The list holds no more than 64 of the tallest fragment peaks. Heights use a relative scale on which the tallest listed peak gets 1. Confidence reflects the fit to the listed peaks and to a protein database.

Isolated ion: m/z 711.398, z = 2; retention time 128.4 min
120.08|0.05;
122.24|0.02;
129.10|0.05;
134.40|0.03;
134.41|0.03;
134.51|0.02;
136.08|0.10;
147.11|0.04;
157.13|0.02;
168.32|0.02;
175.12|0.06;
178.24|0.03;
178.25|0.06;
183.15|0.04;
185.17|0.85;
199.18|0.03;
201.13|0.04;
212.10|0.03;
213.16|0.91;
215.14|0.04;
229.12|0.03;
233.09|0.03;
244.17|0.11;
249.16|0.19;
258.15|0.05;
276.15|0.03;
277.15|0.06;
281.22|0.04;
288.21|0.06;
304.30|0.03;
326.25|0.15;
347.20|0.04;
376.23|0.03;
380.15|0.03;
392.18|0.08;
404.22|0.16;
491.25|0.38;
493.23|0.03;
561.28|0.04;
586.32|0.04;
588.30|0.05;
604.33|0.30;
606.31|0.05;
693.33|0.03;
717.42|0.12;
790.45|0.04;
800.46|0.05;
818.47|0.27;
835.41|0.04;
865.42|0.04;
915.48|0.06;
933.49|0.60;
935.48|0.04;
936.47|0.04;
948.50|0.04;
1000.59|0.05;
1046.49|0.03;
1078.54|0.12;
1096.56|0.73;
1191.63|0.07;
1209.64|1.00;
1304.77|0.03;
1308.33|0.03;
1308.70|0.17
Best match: IVLYDTLLSGAEK
Match confidence: high, 99%
Theoretical neutral mass: 1420.7813 Da; Intensity explained: 83%; Bonds covered: 12 of 12; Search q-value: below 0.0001; From protein: CAAX prenyl protease 1 homolog (fce-1, Q9XVE5)
Labelled peaks:
y11 1209.64
b2 213.16
a2 185.17
y10 1096.56
y9 933.49
y5 491.25
b5 604.33
b7 818.47
int LY-CO 249.16
y12 1308.70
y4 404.22
b3 326.25
y10-H2O 1078.54
y7 717.42
Imm-Y 136.08
int LYD 392.18
y11-H2O 1191.63
y9-H2O 915.48
int LY 277.15
y1-H2O 129.10
y2-H2O 258.15
b7-H2O 800.46
b5-H2O 586.32
y1 147.11
y3 347.20
int TL 215.14
int LS 201.13
y2 276.15
int VLY 376.23

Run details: Sampled organism(s): Caenorhabditis elegans. Proteolysis was carried out with trypsin. Spectra were acquired by HCD fragmentation; the instrument was Orbitrap Fusion Lumos.